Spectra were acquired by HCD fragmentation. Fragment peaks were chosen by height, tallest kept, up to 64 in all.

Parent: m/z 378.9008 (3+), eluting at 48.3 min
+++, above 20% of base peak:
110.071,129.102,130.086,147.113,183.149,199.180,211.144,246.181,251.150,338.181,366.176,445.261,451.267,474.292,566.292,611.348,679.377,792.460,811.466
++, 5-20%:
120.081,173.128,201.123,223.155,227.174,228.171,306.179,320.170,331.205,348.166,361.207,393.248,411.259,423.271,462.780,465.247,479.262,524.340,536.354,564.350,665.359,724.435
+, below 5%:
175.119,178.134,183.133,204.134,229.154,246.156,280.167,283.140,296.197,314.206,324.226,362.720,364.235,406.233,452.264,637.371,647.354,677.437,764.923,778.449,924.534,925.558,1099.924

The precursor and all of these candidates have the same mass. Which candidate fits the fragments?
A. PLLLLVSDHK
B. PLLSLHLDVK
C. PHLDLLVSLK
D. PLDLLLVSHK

Option B.

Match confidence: 99%
Peak annotations:
110.071,immonium H
129.102,y1-18
130.086,y1-17
147.113,y1
173.128,internal-LS-28
183.149,a2
199.180,internal-LL-28
201.123,internal-LS
211.144,b2
223.155,internal-LH-28
227.174,internal-LL
228.171,y2-18
229.154,y2-17
246.181,y2
251.150,internal-LH
296.197,internal-LLS-18
306.179,y5^2
314.206,internal-LLS
320.170,internal-SLH-18
324.226,b3
331.205,b6^2
338.181,internal-SLH
361.207,y3
362.720,y6^2
364.235,internal-LHL
366.176,internal-HLD
393.248,b4-18
406.233,y7^2
411.259,b4
445.261,b8^2
451.267,internal-LSLH
462.780,y8^2
465.247,internal-HLDV
474.292,y4
479.262,internal-LHLD
524.340,b5
611.348,y5
724.435,y6
811.466,y7